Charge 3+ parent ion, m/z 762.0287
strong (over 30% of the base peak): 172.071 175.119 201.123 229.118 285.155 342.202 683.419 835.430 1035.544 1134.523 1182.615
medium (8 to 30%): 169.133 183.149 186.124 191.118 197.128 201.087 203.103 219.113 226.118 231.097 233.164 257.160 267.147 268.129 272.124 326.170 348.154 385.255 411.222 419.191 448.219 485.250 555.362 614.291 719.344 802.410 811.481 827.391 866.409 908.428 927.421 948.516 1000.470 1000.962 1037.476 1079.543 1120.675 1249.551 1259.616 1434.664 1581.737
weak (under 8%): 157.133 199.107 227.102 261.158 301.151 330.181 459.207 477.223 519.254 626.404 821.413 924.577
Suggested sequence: NGIFAEAFGKDPEFFEFYR (prob. 99%)
PTMs: none
Mass error: +0.3 ppm
Matched intensity: 38%
Protein: Protein HflC (hflC, Q5LTT2)
Location: 237-255
Taxon: Ruegeria pomeroyi
What each peak is:
| m/z | ion |
|---|---|
| 172.071 | b(2) |
| 175.119 | y(1) |
| 257.160 | a(3) |
| 267.147 | b(3)-H2O |
| 268.129 | b(3)-NH3 |
| 272.124 | int(AEA) |
| 285.155 | b(3) |
| 301.151 | int(GKD) |
| 348.154 | int(FAE) |
| 419.191 | int(FAEA) |
| 448.219 | int(FGKD) |
| 485.250 | y(3) |
| 614.291 | y(4) |
| 908.428 | y(6) |
| 1000.470 | y(16)^2 |
| 1037.476 | y(7) |
| 1134.523 | y(8) |
| 1249.551 | y(9) |
| 1434.664 | y(11) |
| 1581.737 | y(12) |

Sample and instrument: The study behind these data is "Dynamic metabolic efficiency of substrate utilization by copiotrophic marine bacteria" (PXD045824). The study's record names Alteromonas macleodii and Ruegeria pomeroyi DSS-3. Experimental condition: strain: DSS-3; material: cells; medium: acetate. The peptides result from digestion with trypsin. Instrument for these spectra: Orbitrap Fusion.